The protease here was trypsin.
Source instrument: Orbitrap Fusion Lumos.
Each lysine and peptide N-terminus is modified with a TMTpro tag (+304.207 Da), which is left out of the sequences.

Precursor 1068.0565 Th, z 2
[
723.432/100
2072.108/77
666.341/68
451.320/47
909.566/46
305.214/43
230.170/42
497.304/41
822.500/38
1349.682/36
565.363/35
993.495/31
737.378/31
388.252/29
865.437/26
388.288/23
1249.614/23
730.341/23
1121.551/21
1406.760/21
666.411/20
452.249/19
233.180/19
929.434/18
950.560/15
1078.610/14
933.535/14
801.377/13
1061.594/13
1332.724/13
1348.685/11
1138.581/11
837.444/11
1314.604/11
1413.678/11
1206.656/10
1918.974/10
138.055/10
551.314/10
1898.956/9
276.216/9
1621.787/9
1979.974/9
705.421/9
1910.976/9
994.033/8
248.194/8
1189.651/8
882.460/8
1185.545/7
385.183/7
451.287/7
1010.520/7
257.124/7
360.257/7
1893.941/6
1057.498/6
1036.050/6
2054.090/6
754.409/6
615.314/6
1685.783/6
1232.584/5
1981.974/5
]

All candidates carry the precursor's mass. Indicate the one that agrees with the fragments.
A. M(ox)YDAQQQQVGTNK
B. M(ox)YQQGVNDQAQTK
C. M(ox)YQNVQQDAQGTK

(A)

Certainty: 99%
Peak annotations: 305.214: tag ion, 385.183: QQQ internal, 451.320: y1, 452.249: b1, 551.314: b2-CH4SO, 565.363: y2, 615.314: b2, 666.341: b3-CH4SO, 666.411: y3, 705.421: y4-H2O, 723.432: y4, 730.341: b3, 737.378: b4-CH4SO, 801.377: b4, 822.500: y5, 865.437: b5-CH4SO, 929.434: b5, 933.535: y6-NH3, 950.560: y6, 993.495: b6-CH4SO, 1036.050: precursor-CH4SO++, 1057.498: b6, 1061.594: y7-NH3, 1078.610: y7, 1121.551: b7-CH4SO, 1185.545: b7, 1189.651: y8-NH3, 1249.614: b8-CH4SO, 1348.685: b9-CH4SO